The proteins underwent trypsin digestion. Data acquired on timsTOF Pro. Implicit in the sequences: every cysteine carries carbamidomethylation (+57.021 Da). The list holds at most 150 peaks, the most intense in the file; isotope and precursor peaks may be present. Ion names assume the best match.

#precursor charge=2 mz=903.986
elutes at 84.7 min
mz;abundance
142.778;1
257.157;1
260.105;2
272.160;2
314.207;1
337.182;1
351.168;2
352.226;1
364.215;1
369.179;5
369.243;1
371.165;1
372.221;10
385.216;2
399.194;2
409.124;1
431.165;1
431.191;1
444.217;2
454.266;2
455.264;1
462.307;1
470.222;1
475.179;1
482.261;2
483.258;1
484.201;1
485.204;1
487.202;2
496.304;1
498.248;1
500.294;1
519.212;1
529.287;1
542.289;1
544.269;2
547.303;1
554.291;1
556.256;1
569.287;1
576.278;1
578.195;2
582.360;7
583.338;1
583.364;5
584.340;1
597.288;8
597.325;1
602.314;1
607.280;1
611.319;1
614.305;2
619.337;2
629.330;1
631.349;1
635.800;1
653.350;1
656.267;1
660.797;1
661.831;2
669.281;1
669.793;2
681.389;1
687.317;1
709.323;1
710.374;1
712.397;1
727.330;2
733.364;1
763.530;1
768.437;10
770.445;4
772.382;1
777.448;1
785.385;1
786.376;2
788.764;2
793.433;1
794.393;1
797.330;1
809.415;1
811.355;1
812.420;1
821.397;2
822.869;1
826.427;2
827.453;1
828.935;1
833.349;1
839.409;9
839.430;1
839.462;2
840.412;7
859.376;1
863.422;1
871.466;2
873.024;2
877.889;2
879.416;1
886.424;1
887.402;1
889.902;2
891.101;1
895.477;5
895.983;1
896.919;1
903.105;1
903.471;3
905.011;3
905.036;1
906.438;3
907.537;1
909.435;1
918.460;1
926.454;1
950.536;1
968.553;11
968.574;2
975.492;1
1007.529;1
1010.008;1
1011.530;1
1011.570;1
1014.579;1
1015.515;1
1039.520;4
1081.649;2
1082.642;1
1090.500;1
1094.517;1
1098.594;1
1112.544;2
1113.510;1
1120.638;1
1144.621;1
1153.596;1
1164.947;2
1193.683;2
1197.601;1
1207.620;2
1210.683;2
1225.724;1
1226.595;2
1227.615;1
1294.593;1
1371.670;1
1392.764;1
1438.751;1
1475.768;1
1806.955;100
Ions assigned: y3 372.221, y5 582.360, y6 768.437, y8 968.553, y9 1081.649, y10 1210.683, b3 369.179, b4 482.261, b5 597.288, b7 839.409, b8 926.454, b9 1039.520, b11^2 661.831, y8-H2O 950.536, y10-NH3^2 597.325, y14-H2O^2 839.462, b3-H2O 351.168, b7-H2O 821.397, b8-NH3 909.435, b10-H2O 1207.620, a4 454.266, a9 1011.530, p-NH3^2 895.477, p 1806.955, internal ISL 314.207, internal ELDE 487.202, y5 M+1 583.364, b7 M+1 840.412, p-NH3^2 M+1 895.983
Peptide: [-17.0265]-QKELDEISLWPLPQK (secure, 99%)
Modifications: cyclisation to pyroglutamate on the N-terminus; Elemental formula: C84H131N19O25; Matched intensity: 57%; Bonds covered: 10 of 14; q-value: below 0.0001; Precursor neutral mass: 1805.957 Da